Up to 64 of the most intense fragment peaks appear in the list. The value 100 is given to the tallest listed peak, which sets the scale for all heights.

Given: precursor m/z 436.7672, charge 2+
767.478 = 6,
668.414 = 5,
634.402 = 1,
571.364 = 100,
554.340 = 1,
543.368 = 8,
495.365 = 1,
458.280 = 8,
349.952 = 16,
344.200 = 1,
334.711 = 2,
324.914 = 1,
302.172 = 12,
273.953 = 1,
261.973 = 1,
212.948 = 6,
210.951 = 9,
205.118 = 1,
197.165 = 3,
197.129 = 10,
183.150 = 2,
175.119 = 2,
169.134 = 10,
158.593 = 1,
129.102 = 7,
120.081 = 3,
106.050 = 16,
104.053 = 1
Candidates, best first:
- KVVMIPVS, secure, 98%
Chemical formula: C40H73N9O10S
Monoisotopic mass: 871.5201 Da
Error: -0.3 ppm
Share of listed intensity explained: 77%
Bond coverage: 4 of 7
Taxon: Escherichia coli
Precursor neutral mass: 871.520 Da
Order not fixed by the main ion series: K1-M4
Ion assignments:
mz,ion
104.05,imm. M
106.05,y1
169.13,int(PV-CO)
197.13,int(PV)
205.12,y2
302.17,y3
334.71,b6++
344.20,int(VMI)
458.28,b4
543.37,a5
554.34,b5-NH3
571.36,b5
668.41,b6
767.48,b7

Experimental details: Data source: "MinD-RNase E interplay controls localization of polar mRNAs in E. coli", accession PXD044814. The biological source of the sample is Escherichia coli. Sample details: strain: chi1488 (minicell-producing); material: minicells (cell poles); extract: anti-GFP pull-down of MS2-GFP-bound RNA, on-bead tryptic digest. The proteins had been digested by trypsin. Spectra from Q Exactive Plus. Charge deconvolution was applied to those fragments whose charge was readable.